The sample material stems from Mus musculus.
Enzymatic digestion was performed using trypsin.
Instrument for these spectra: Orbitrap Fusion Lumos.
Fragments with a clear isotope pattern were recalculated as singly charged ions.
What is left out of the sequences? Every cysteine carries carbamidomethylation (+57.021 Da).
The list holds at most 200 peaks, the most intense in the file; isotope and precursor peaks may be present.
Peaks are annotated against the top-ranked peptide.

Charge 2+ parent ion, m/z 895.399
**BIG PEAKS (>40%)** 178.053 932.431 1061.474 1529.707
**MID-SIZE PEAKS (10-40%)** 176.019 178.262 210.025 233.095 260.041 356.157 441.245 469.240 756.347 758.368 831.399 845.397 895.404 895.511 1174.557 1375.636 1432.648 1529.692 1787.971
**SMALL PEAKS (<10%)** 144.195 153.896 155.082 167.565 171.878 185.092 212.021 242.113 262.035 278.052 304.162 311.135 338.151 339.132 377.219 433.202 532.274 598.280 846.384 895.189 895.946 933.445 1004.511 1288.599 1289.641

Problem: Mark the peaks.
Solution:
internal PG	155.082
internal SP	185.092
a2+	233.095
internal PGS	242.113
y2+	304.162
internal PGSN	356.157
y3+	433.202
internal PGSNI	469.240
y4+	532.274
internal PGSNIE	598.280
y14-H2O++	756.347
y6+	758.368
y7+	845.397
p++	895.404
y8+	932.431
y9+	1061.474
y10+	1174.557
y11+	1288.599
y12+	1375.636
y13+	1432.648
y14+	1529.707

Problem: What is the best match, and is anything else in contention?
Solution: EMPGSNIESSPEVEER (99%)

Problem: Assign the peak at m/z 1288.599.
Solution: m/z 1288.599 is assigned as y11+, that is, the last 11 residues (NIESSPEVEER), charge 1+.